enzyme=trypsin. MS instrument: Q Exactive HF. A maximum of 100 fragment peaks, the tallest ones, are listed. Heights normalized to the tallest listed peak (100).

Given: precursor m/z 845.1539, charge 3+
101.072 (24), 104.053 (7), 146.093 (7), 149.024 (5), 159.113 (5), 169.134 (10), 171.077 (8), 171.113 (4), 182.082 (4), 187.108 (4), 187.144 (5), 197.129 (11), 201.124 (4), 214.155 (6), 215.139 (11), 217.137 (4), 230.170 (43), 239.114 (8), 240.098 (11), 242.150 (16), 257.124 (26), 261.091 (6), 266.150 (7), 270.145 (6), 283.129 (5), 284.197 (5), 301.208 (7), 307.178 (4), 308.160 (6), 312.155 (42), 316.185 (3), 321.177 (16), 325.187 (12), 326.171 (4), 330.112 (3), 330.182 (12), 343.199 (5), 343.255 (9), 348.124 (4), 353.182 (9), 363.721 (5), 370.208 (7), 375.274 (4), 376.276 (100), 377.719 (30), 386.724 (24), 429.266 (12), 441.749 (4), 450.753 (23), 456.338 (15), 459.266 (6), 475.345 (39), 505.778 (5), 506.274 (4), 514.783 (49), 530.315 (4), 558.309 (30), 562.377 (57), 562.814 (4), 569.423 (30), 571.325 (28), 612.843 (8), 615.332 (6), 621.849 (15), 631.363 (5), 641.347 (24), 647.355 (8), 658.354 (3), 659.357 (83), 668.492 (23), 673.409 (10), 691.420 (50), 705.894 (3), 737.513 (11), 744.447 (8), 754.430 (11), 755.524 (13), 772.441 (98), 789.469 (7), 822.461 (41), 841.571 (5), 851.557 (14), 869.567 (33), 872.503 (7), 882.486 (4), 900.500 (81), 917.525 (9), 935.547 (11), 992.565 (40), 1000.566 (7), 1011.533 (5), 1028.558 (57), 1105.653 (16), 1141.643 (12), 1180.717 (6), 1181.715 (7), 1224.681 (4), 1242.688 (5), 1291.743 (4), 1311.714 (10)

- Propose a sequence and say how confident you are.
    (tmt)-AQETLQQLTSVLGLMESVK(tmt) | secure, 99%

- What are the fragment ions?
  101.07 immonium Q, 104.05 immonium M, 159.11 int SV-CO, 171.11 int LG, 187.11 int SV, 187.14 int TL-CO, 197.13 int TL-H2O, 214.16 int LQ-CO, 215.14 int TL, 230.17 tag ion, 242.15 int LQ, 257.12 int QQ, 261.09 int ME, 284.20 int LGL, 301.21 b(1), 325.19 int TLQ-H2O, 330.11 int MES-H2O, 343.20 int TLQ, 348.12 int MES, 370.21 int LQQ, 376.28 y(1), 429.27 b(2), 459.27 y(6)-H2O++, 475.35 y(2), 530.32 a(3), 558.31 b(3), 562.38 y(3), 631.36 a(4), 641.35 b(4)-H2O, 659.36 b(4), 673.41 y(4)-H2O, 691.42 y(4), 744.45 y(12)-H2O++, 754.43 b(5)-H2O, 772.44 b(5), 822.46 y(5), 872.50 y(14)-H2O++, 882.49 b(6)-H2O, 900.50 b(6), 917.53 y(6)-H2O, 935.55 y(6), 992.57 y(7), 1000.57 a(7), 1011.53 b(7)-NH3, 1028.56 b(7), 1105.65 y(8), 1141.64 b(8), 1224.68 b(9)-H2O, 1242.69 b(9), 1291.74 y(10), 1311.71 b(10)-H2O

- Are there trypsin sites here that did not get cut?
  The peptide contains none.

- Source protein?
  Perilipin-3 (Plin3, Q9DBG5), residues 269 to 287.

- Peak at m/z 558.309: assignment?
  It is b(3) at m/z 558.309: the first 3 residues (AQE), charge 1+.

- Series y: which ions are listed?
  y1, y2, y3, y4, y5, y6, y7, y8 and y10.